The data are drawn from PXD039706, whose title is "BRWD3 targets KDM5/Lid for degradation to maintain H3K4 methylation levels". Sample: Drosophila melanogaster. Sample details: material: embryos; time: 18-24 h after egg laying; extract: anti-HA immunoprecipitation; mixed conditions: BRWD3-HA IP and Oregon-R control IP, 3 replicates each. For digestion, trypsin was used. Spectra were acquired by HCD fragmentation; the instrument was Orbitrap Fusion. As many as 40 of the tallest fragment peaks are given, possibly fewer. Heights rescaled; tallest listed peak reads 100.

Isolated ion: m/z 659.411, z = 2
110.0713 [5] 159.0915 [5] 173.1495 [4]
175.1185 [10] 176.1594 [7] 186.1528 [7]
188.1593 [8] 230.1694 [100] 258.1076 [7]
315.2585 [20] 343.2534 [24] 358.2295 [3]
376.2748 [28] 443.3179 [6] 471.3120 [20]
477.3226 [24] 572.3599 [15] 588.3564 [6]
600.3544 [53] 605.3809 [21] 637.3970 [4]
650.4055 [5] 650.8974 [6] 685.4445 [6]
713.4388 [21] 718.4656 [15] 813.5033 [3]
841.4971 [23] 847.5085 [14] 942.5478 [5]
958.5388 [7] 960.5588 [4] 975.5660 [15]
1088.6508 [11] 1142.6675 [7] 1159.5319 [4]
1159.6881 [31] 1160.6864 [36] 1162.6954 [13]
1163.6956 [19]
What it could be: {"(tmt)-LQEIQTK(tmt)": "99%"}
Modifications: a TMT 6/10/11-plex tag on the N-terminus and a TMT 6/10/11-plex tag on K7
Chemical formula: C53[13C]8H106N12[15N]2O17
Matched intensity: 71%
Observed mass: 1316.807 Da
Stretches of unproven order: none
Identified fragments: 376.2748 is y1 | 477.3226 is y2 | 605.3809 is y3 | 718.4656 is y4 | 847.5085 is y5 | 975.5660 is y6 | 343.2534 is b1 | 471.3120 is b2 | 600.3544 is b3 | 713.4388 is b4 | 841.4971 is b5 | 942.5478 is b6 | 588.3564 is y3-NH3 | 958.5388 is y6-NH3 | 315.2585 is a1 | 443.3179 is a2 | 572.3599 is a3 | 685.4445 is a4 | 813.5033 is a5 | 650.4055 is p-H2O 2+ | 650.8974 is p-NH3 2+ | 258.1076 is internal-QE | 230.1694 is intact tag